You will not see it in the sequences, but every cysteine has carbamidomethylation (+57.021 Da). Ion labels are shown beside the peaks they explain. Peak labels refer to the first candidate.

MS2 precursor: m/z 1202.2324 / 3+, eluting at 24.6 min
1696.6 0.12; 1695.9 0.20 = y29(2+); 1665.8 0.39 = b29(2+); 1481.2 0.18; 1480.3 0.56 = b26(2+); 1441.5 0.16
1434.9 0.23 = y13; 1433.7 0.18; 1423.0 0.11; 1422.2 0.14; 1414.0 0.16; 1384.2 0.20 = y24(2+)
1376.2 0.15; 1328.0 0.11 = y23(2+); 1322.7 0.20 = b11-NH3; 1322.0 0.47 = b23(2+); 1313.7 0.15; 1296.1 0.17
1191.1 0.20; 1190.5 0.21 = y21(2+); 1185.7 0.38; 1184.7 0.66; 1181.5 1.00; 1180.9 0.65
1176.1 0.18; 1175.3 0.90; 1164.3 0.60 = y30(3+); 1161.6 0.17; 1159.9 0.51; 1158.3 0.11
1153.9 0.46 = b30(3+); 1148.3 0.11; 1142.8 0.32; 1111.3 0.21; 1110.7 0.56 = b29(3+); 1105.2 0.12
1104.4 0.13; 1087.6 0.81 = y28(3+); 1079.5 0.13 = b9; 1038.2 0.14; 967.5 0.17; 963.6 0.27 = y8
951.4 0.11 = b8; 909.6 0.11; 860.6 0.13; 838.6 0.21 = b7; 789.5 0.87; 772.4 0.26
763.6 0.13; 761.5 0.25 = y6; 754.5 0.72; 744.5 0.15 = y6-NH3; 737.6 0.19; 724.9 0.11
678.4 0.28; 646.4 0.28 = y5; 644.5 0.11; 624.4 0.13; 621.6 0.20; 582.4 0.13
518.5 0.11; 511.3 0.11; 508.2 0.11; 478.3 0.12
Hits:
  DVMQNHLLQM[+15.9949]LCLVAMEKPASTN[+0.9840]SDDVRDEK (0.45)
  DVMQNHLLQMLCLVAM[+15.9949]EKPASTN[+0.9840]SDDVRDEK (0.05)

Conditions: Species of origin: Homo sapiens. Recorded for this sample: strain: HEK293T; material: Flag-immunopurified G6PD from cells; genotype: G6PD site-specific acetyl-lysine K432; extract: in-gel trypsin digest of G6PD band. The proteins had been digested by trypsin. Measured on LTQ Orbitrap (CID). MS2 resolution: low (0.5 m/z tolerance).